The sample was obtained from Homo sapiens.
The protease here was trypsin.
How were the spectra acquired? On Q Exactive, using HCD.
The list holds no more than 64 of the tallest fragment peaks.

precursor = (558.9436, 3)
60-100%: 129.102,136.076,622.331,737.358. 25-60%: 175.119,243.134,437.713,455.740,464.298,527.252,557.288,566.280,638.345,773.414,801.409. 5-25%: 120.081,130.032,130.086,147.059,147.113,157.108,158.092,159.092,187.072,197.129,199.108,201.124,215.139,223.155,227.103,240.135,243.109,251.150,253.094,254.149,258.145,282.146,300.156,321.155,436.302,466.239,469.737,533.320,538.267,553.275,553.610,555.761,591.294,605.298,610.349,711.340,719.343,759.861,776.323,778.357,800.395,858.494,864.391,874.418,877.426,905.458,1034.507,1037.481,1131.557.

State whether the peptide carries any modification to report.
Yes - propionamide on C5 and deamidation on N8.

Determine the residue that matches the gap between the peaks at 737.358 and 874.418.
The spacing of 137.060 matches histidine (H), whose residue mass is 137.059.

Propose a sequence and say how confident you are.
1. RPPLC[+71.0371]YHN[+0.9840]GVQYR (prob. 99%)

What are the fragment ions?
136.076: Y immonium; 157.108: y1-H2O; 158.092: y1-NH3; 175.119: y1; 253.094: int. HN[+0.9840]; 321.155: y2-NH3; 436.302: a4; 437.713: y7++; 464.298: b4; 466.239: y3; 469.737: b7++; 527.252: b8++; 555.761: b9++; 605.298: b10++; 610.349: a5; 622.331: y5; 638.345: b5; 711.340: y11++; 737.358: y6; 759.861: y12++; 773.414: a6; 801.409: b6; 874.418: y7; 1037.481: y8